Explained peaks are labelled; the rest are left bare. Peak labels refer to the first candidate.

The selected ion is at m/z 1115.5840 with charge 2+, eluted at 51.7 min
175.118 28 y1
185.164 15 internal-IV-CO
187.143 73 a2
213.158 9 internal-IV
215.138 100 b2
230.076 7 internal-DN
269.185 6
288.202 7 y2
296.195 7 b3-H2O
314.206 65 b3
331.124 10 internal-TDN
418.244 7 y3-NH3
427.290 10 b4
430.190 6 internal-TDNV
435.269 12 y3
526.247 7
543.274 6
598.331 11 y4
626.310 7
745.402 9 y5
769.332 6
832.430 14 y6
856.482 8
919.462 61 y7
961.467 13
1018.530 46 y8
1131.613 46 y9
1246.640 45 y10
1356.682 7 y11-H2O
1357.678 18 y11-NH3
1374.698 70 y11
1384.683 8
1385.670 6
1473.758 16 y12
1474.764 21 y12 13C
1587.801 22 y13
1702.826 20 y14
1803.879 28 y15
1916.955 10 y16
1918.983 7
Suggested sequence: TIVITDNVQDIVSSFYFLR (near certain, 99%)
Elemental formula: C103H160N24O31 | Share of listed intensity explained: 92% | Backbone bonds with an ion: 17 of 18 | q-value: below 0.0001 | Protein match: ATP-dependent exonuclease (Fjoh_0730, A5FM07) | Protein positions: 131-149

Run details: The sample originates from Flavobacterium johnsoniae UW101. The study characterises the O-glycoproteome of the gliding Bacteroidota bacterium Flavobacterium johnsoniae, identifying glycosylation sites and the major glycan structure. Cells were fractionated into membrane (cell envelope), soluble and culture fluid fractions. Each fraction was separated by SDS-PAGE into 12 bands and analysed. Experimental condition: strain: UW101; material: soluble fraction; extract: SDS-PAGE gel bands, trypsin digest. Peptides were generated by digestion with trypsin. The measurements were made on Orbitrap Fusion Lumos.